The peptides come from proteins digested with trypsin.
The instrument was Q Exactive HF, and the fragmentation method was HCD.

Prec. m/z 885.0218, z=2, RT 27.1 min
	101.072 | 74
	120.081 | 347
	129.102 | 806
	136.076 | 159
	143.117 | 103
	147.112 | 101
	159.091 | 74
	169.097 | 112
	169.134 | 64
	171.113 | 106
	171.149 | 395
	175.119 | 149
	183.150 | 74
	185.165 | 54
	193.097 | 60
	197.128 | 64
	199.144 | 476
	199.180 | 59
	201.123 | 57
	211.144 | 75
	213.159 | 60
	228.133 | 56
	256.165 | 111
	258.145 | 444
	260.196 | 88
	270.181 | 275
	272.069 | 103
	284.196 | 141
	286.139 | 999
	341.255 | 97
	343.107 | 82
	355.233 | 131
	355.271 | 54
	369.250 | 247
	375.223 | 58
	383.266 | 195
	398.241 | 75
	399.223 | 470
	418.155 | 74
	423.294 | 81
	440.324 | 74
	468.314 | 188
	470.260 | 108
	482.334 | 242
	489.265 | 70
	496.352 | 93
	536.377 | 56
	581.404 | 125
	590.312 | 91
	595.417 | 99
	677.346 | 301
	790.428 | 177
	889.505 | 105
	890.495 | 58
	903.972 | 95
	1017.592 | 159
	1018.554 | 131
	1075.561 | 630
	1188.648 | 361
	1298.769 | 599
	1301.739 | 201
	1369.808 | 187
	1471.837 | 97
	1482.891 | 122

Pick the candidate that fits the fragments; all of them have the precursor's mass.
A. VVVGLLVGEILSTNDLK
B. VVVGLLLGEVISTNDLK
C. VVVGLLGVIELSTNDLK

B, sequence VVVGLLLGEVISTNDLK.

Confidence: high
Ion assignments:
147.112: y1
260.196: y2
375.223: y3
489.265: y4
590.312: y5
677.346: y6
790.428: y7
889.505: y8
1018.554: y9
1075.561: y10
1188.648: y11
1301.739: y12
1471.837: y14
199.144: b2
355.233: b4
468.314: b5
581.404: b6
129.102: y1-H2O
171.149: a2
440.324: a5
256.165: VVG internal
270.181: VGL internal
284.196: GLL internal
286.139: GEV internal
369.250: VVGL internal
383.266: VGLL internal
399.223: LGEV internal
418.155: STND internal